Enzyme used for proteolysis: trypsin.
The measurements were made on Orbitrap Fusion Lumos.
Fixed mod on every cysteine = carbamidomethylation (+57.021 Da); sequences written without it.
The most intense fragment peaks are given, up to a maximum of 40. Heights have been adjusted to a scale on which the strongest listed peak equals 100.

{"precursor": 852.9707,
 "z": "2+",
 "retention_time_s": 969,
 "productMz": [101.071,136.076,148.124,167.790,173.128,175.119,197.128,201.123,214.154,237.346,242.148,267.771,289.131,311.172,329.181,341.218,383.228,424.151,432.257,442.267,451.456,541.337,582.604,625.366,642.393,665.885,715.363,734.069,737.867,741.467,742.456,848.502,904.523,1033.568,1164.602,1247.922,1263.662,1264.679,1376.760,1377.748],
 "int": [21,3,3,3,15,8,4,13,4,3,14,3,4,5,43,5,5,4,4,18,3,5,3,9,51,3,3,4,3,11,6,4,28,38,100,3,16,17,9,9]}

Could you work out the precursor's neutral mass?
A neutral mass of 1703.927 Da follows from (m/z − 1.00728) × 2.

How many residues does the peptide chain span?
15 residues.

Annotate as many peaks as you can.
175.119 -> y1, 432.257 -> y4, 642.393 -> y6, 741.467 -> y7, 904.523 -> y8, 1033.568 -> y9, 1164.602 -> y10, 1376.760 -> y12, 201.123 -> b2, 329.181 -> b3, 442.267 -> b4, 541.337 -> b5, 625.366 -> y6-NH3, 311.172 -> b3-H2O, 173.128 -> a2, 197.128 -> internal VP, 214.154 -> internal LQ-CO, 242.148 -> internal LQ, 341.218 -> internal QLV, 424.151 -> internal MEY, 101.071 -> immonium Q, 136.076 -> immonium Y

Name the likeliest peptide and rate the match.
SLQLVMEYVPLGSLR, secure